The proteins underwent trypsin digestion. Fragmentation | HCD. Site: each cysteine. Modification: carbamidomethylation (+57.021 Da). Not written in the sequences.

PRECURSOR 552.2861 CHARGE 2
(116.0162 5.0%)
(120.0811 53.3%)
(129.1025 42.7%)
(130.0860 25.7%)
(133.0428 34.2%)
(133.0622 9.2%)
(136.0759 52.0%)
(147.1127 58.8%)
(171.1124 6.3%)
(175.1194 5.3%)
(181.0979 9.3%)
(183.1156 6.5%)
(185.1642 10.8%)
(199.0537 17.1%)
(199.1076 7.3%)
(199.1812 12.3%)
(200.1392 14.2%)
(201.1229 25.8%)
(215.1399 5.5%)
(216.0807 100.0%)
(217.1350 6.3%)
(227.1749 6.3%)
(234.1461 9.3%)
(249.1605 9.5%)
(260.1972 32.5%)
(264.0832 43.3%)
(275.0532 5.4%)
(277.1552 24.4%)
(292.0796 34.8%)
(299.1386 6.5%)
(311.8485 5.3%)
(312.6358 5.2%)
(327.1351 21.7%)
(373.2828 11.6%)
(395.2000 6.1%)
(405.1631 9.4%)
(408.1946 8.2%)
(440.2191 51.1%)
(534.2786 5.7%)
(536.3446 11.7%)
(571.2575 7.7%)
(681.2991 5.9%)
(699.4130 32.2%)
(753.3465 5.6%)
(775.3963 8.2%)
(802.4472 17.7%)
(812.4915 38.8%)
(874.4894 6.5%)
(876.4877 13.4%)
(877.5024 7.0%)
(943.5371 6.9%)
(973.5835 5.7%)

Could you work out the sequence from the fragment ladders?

The precursor ion (m/z 552.2861, charge 2+) has a neutral mass of 1102.558 Da.

y ladder (C-terminus first), start = water + proton (19.018):
y1 147.1127: +128.0949 = K
y2 260.1972: +113.0845 = L/I
y3 373.2828: +113.0856 = L/I
y4 536.3446: +163.0618 = Y
y5 699.4130: +163.0684 = Y
y6 812.4915: +113.0785 = L/I
y7 943.5371: +131.0456 = M
MH+ exceeds the last y ion by 160.03, corresponding to C(+57.02)

b ladder from the N-terminus, baseline proton = 1.007:
b2 292.0796: +291.0723 = a gap that could be C(+57.02) + M
b3 405.1631: +113.0835 = L/I

The spectrum matches CMIYYIIK, whose calculated mass is 1102.556 Da. Telling L from I takes more than these masses.

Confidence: 0.99
Matched peaks:
y1+: 147.11
y2+: 260.20
y3+: 373.28
y4+: 536.34
y5+: 699.41
y6+: 812.49
y7+: 943.54
b2+: 292.08
b3+: 405.16
y1-H2O+: 129.10
y1-NH3+: 130.09
a1+: 133.04
a2+: 264.08
internal II-CO: 199.18
internal II: 227.17
internal IY-CO: 249.16
internal IY: 277.16
internal YY-CO: 299.14
internal YY: 327.14
internal MIY: 408.19
internal IYY: 440.22
internal MIYY: 571.26
imm. Y: 136.08